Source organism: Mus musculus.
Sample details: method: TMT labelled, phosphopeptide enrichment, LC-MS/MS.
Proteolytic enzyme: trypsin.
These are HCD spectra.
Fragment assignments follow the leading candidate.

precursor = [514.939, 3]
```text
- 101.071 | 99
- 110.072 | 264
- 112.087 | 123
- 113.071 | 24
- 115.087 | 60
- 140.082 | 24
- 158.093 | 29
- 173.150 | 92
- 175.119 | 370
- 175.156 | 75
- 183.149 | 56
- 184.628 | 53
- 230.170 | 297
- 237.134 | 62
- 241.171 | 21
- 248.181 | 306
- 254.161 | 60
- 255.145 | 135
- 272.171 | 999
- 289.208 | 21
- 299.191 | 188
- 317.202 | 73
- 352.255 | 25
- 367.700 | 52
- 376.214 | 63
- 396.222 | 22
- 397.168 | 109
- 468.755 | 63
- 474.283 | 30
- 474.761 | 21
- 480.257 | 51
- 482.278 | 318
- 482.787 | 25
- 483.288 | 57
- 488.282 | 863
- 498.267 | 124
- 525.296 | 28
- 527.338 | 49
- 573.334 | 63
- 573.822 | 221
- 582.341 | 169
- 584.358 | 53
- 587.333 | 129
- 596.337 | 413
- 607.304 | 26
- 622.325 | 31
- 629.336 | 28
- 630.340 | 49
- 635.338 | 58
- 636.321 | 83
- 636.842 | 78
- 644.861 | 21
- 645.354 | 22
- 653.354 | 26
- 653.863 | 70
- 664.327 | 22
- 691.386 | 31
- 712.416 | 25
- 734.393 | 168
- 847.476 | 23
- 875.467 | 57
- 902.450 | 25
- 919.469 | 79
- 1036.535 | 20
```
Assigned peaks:
y1: 175.119
y2: 272.171
y4: 498.267
y6(2+): 376.214
y8(2+): 468.755
y9(2+): 525.296
y10(2+): 573.822
b1: 397.168
b3: 607.304
b4: 664.327
b9(2+): 636.321
y1-17: 158.093
y2-18: 254.161
y2-17: 255.145
y4-18: 480.257
y6-17: 734.393
y6-17(2+): 367.700
y8-17: 919.469
b7-98(2+): 474.283
b9-98(2+): 587.333
parent-98(3+): 482.278
int. PLGQ: 396.222
imm Q: 101.071
imm R-17: 112.087
whole tag: 230.170
Plausible peptides:
* [TMT6plex]-S[Phospho]PLGQPRPEPR	very high, 99%
Calculated mass: 1541.7918 Da
Protein match: Dendrin (Ddn, Q80TS7)
Location: 138-148
Species: Mus musculus
Residues whose order the peaks leave open: P6-R7, P8-E9